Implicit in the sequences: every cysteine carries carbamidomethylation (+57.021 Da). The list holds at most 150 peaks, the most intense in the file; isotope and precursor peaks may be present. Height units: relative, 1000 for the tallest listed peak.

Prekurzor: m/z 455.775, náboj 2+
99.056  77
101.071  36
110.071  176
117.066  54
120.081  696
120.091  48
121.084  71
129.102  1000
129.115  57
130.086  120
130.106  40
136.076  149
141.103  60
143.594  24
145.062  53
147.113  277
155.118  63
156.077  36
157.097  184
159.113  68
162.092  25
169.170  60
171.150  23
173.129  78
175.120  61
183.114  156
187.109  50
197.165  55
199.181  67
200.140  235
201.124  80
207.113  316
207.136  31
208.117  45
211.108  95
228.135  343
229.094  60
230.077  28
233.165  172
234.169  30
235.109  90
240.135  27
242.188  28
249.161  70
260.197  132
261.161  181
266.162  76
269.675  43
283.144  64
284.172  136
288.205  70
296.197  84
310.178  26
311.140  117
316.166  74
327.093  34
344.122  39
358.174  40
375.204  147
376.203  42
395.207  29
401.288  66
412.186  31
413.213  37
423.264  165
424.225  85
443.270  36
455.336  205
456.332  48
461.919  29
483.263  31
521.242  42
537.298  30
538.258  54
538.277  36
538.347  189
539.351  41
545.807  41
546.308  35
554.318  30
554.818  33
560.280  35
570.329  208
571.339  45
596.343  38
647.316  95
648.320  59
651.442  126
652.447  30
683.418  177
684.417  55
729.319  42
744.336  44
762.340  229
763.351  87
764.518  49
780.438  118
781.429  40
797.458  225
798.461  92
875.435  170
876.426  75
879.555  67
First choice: INIFYIK, probability 99%
Mods: none
Calculated mass: 909.5324 Da
Intensity explained: 44%
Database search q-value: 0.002
Precursor neutral mass: 909.535 Da
Stretches of unproven order: none
Matched peaks:
m/z 120.081: immonium F
m/z 121.084: immonium F M+1
m/z 129.102: y(1)-H2O
m/z 130.086: y(1)-NH3
m/z 130.106: y(1)-H2O M+1
m/z 136.076: immonium Y
m/z 147.113: y(1)
m/z 200.140: a(2)
m/z 211.108: b(2)-NH3
m/z 228.135: b(2)
m/z 242.188: y(2)-H2O
m/z 260.197: y(2)
m/z 375.204: NIF internal
m/z 423.264: y(3)
m/z 424.225: IFY internal
m/z 570.329: y(4)
m/z 683.418: y(5)
m/z 684.417: y(5) M+1
m/z 780.438: y(6)-NH3
m/z 797.458: y(6)
m/z 798.461: y(6) M+1
Probably co-isolated: GVVSFIDSFEHK (3+, m/z 455.57): b(2) 157.097, y(2) 284.172, y(3) 413.213, y(4) 560.280, y(5) 647.316, y(6) 762.340

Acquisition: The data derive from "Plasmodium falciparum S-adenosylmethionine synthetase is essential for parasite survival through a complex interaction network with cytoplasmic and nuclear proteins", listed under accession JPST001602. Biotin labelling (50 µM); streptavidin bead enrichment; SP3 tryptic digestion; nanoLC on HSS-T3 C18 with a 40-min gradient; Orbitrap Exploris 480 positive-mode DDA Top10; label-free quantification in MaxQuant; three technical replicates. Sample details: organism: Plasmodium falciparum; strain: NF54; extract: streptavidin pull-down of biotinylated proteins; method: nanoLC-MS/MS Orbitrap Exploris 480 DDA positive mode. Enzyme: trypsin. Ion dissociation was performed by HCD.